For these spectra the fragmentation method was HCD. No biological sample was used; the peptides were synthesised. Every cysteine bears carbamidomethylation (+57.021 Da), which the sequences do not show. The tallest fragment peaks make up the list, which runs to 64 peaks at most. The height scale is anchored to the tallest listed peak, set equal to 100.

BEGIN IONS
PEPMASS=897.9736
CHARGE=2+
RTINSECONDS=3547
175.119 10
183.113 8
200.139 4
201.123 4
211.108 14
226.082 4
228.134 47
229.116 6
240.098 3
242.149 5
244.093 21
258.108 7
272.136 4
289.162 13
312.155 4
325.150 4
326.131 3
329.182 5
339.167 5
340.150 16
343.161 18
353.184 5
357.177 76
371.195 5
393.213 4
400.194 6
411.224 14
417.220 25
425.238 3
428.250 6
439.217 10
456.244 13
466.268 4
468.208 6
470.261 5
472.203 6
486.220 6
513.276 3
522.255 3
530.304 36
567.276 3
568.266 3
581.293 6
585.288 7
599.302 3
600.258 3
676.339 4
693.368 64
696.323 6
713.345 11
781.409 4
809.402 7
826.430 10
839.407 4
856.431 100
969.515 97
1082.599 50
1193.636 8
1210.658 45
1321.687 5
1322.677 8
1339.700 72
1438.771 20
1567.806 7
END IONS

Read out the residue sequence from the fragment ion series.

The 2+ precursor at m/z 897.9736 corresponds to a neutral mass of 1793.933 Da.

y ladder as read from the C-terminus, with water plus a proton (19.018) as the base:
y1 175.119: +156.101 = R
y2 289.162: +114.043 = N
y3 417.220: +128.058 = Q
y4 530.304: +113.084 = L/I
y5 693.368: +163.064 = Y
y6 856.431: +163.063 = Y
y7 969.515: +113.084 = L/I
y8 1082.599: +113.084 = L/I
y9 1210.658: +128.059 = Q
y10 1339.700: +129.042 = E
y11 1438.771: +99.071 = V
y12 1567.806: +129.035 = E
Between the last y ion and the whole peptide (MH+): 227.13 = perhaps A + R, or L/I + N, or Q + V (order unknown)

b ions, from the N-terminus, starting at a proton (1.007):
b2 228.134: +227.127 = perhaps A + R, or L/I + N, or Q + V (order unknown)
b3 357.177: +129.043 = E
b4 456.244: +99.067 = V
b5 585.288: +129.044 = E
b6 713.345: +128.057 = Q
b7 826.430: +113.085 = L/I

From these steps alone: {227.127}EVEQLLYYLQNR. Read L as L or I.

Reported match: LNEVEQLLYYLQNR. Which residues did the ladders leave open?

227.127: LN, 227.127 by calculation
The peptide's calculated mass is 1793.931 Da.

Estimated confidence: 99%
Explained peaks: y6 856.43, y7 969.52, b3 357.18, y10 1339.70, y5 693.37, y8 1082.60, b2 228.13, y9 1210.66, y4 530.30, y3 417.22, int. NE 244.09, y11 1438.77, int. NEV 343.16, b3-NH3 340.15, b2-NH3 211.11, y2 289.16, b4 456.24, b6 713.35, y1 175.12, b7 826.43, b4-NH3 439.22, y10-NH3 1322.68, y9-NH3 1193.64, b5 585.29, y12 1567.81, b7-NH3 809.40, int. EQ 258.11, a4 428.25, int. EV 229.12, b6-NH3 696.32, int. EVEQ 486.22, int. NEVE 472.20, y3-NH3 400.19, b3-H2O 339.17, int. EQL-H2O 353.18, int. VEQL 470.26, int. EQL 371.20, y10-H2O 1321.69, int. QL 242.15, a3 329.18, int. NEV-H2O 325.15, a2 200.14, int. EV-CO 201.12, y6-NH3 839.41, int. NE-H2O 226.08, y5-NH3 676.34, y2-NH3 272.14, b5-NH3 568.27, b5-H2O 567.28, int. EQ-H2O 240.10, y4-NH3 513.28